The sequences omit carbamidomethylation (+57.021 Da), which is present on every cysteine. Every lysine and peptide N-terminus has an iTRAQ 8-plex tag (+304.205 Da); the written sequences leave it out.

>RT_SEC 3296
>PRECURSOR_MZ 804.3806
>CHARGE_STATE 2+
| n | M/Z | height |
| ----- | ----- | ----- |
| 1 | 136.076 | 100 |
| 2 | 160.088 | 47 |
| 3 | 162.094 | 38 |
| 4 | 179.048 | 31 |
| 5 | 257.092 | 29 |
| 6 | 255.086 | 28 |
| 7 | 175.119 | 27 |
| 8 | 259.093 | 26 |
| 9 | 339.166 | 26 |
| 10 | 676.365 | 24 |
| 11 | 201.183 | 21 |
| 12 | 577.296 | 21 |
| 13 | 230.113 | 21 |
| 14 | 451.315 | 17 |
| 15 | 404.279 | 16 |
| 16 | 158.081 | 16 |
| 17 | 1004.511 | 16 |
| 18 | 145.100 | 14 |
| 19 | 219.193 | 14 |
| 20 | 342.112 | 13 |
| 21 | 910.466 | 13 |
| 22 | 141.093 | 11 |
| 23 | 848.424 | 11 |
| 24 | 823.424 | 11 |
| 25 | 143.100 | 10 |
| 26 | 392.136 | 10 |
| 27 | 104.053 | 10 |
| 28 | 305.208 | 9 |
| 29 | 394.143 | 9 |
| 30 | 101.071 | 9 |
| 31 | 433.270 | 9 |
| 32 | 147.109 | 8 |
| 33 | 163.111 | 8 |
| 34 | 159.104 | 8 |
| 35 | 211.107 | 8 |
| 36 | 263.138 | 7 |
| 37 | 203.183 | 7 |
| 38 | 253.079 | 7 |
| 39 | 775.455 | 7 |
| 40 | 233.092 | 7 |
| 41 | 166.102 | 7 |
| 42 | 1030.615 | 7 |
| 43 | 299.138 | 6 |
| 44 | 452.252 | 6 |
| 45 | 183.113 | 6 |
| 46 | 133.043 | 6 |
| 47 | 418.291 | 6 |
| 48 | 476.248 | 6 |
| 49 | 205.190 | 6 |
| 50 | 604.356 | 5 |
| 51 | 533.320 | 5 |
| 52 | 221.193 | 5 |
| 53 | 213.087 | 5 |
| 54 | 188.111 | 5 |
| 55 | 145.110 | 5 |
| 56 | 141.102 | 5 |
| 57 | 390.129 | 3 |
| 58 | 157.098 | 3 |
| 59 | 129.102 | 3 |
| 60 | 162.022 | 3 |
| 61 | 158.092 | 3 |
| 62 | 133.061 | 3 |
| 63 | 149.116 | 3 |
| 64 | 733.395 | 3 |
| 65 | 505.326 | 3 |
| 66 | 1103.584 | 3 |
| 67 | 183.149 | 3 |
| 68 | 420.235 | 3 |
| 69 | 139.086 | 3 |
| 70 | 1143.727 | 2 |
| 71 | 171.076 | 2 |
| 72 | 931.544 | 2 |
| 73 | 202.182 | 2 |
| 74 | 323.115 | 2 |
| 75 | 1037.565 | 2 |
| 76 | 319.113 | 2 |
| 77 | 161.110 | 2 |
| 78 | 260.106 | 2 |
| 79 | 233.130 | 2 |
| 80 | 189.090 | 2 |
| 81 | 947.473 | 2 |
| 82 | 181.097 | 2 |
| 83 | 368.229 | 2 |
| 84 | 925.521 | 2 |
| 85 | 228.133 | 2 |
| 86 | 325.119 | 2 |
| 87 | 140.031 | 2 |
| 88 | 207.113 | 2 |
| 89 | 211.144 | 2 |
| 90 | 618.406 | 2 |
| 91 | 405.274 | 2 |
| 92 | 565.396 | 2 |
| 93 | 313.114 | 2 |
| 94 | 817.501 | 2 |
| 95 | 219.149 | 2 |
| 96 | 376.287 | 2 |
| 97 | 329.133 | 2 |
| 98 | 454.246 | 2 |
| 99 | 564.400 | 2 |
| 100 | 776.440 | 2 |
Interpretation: VEAEDVGVYYC
Probability: 95%
Modifications: only the fixed ones
Molecular formula: C64[13C]7H106N15[15N]O24S
Calculated mass: 1606.7492 Da
Precursor mass error: -1.6 ppm
Bonds covered: 9 of 10
Observed mass: 1606.747 Da
Peptide ends: one end was not made by the enzyme
Residues the ladder does not order: V6-G7
Explained peaks:
133.043	immonium C(cam)
136.076	immonium Y
179.048	y_1
342.112	y_2
376.287	a_1
404.279	b_1
505.326	a_2
533.320	b_2
604.356	b_3
733.395	b_4
848.424	b_5
1004.511	b_7
1103.584	b_8

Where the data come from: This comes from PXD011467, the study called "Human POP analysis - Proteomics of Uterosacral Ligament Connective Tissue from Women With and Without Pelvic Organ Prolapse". Organism(s): Homo sapiens. Recorded for this sample: material: uterosacral ligament connective tissue. Digestion of the proteins employed trypsin. MS used: Q Exactive.